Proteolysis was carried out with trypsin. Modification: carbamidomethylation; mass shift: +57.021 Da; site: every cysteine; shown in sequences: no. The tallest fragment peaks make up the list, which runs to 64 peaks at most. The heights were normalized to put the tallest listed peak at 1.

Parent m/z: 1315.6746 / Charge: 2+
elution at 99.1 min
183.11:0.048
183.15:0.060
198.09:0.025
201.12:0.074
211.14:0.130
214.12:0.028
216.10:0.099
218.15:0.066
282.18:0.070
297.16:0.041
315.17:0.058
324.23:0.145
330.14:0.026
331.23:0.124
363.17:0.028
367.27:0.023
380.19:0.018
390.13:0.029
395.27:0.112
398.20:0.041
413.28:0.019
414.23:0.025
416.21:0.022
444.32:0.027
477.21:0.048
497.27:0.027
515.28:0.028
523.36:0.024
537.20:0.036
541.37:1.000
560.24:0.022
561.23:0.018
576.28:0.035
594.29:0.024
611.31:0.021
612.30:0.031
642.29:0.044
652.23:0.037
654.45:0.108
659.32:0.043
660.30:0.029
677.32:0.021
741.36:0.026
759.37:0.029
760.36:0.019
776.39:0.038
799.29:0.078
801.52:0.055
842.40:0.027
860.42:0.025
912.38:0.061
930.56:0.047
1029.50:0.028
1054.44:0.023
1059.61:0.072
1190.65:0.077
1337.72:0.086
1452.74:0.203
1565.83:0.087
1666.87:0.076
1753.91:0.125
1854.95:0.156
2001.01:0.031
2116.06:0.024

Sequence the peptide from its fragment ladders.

Given a precursor m/z of 1315.6746 and a charge of 2+, the neutral mass equals 2629.335 Da.

The y series is read from the C-terminus and starts from water plus a proton (19.018):
y2 218.15: +199.13 = a mass that would fit A + K
y3 331.23: +113.08 = L/I
y4 444.32: +113.09 = L/I
y5 541.37: +97.05 = P
y6 654.45: +113.08 = L/I
y7 801.52: +147.07 = F
y8 930.56: +129.04 = E
y9 1059.61: +129.05 = E
y10 1190.65: +131.04 = M
y11 1337.72: +147.07 = F
y12 1452.74: +115.02 = D
y13 1565.83: +113.09 = L/I
y14 1666.87: +101.04 = T
y15 1753.91: +87.04 = S
y16 1854.95: +101.04 = T
y18 2116.06: +261.11 = a mass that would fit F + N
Delta mass, final y ion to intact peptide (MH+): 514.28 = a gap, left open

From the N-terminus, the b series, with one proton (1.007) as its origin:
b2 201.12: +200.11 = a mass that would fit L/I + S, or T + V
b4 414.23: +213.11 = a mass that would fit G + R, or N + V
b5 515.28: +101.05 = T
b7 776.39: +261.11 = a mass that would fit F + N

These steps get as far as [200.11][213.11]T[261.11]TSTLDFMEEFLPLL[199.13], leaving the gaps open. Each L may be isoleucine.

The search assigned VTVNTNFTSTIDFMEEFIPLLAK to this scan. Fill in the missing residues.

200.11 Da is VT, whose residues add up to 200.116.
213.11 Da is VN, whose residues add up to 213.111.
261.11 Da is NF, whose residues add up to 261.111.
199.13 Da is AK, whose residues add up to 199.132.
Peptide mass: 2629.335 Da (calculated).

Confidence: high, 99%
Peaks accounted for: 541.37: y5, 1452.74: y12, 1854.95: y16, 324.23: int IPL, 211.14: int IP, 1753.91: y15, 331.23: y3, 395.27: int PLLA, 654.45: y6, 216.10: int NT, 1565.83: y13, 1337.72: y11, 1190.65: y10, 1666.87: y14, 201.12: b2, 1059.61: y9, 282.18: b3-H2O, 218.15: y2, 183.15: int IP-CO, 315.17: int TVN, 801.52: y7, 477.21: int NTNF, 183.11: b2-H2O, 930.56: y8, 297.16: int TVN-H2O, 776.39: b7, 537.20: int FMEE, 612.30: b6-NH3, 759.37: b7-NH3, 390.13: int MEE, 363.17: int TNF, 515.28: b5, 214.12: int VN, 497.27: b5-H2O, 444.32: y4, 330.14: int NTN, 414.23: b4, 860.42: b8-NH3, 198.09: int NT-H2O, 2116.06: y18, 416.21: int TVNT, 611.31: b6-H2O